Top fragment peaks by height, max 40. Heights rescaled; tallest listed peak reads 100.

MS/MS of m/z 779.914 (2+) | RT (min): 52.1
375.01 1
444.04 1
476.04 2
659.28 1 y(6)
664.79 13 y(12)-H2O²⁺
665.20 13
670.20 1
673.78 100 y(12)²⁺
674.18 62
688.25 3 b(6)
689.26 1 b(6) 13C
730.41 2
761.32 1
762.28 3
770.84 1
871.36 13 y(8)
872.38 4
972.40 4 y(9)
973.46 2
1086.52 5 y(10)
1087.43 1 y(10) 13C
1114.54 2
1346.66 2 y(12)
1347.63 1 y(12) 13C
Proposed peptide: VLPYNTPDTALQAR
Reliability: 0.90
Could also be: none
Modifications: none; Explained intensity: 60%; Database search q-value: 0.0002; Measured neutral mass: 1557.813 Da; Stretches of unproven order: V1-L2, P3-Y4, P7-D8, T9-R14

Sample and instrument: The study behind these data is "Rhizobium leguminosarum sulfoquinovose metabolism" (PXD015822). The sample was prepared from Rhizobium cf. leguminosarum. Sample conditions: material: whole cell lysate; treatment: sulfoquinovose. Proteolysis was carried out with trypsin. Mass spectrometer: LTQ Orbitrap Elite. Fragmentation method: CID. Expect fragment mass errors of up to 0.5 m/z.